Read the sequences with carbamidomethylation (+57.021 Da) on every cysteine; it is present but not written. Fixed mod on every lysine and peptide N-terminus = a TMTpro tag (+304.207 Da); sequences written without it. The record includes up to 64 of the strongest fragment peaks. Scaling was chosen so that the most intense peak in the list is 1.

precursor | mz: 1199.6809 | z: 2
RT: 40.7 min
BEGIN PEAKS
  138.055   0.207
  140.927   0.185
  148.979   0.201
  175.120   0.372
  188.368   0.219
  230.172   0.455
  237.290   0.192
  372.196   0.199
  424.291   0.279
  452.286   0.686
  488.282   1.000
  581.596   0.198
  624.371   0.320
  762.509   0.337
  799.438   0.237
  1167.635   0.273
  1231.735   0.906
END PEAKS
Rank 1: FATVEVTDKPVDEALR
Confidence: 90%
Calculated monoisotopic mass: 2397.3401 Da; Matched intensity: 65%; Bonds covered: 6 of 15; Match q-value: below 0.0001; Organism: Mus musculus
Fragment ions:
y1	175.120
a1	424.291
b1	452.286
y4	488.282
b3	624.371
y7	799.438
b8	1167.635
y8	1231.735

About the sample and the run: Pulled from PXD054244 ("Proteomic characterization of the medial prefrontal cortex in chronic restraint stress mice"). The sample comes from Mus musculus. Medial prefrontal cortex lysed in SDS buffer with protease inhibitors, reduced with DTT, alkylated with iodoacetamide, acetone precipitated, digested, TMT labelled; LC-MS/MS on Orbitrap Fusion Lumos. Sample details: material: medial prefrontal cortex. Digestion was done with trypsin. Analysis was carried out on Orbitrap Fusion Lumos.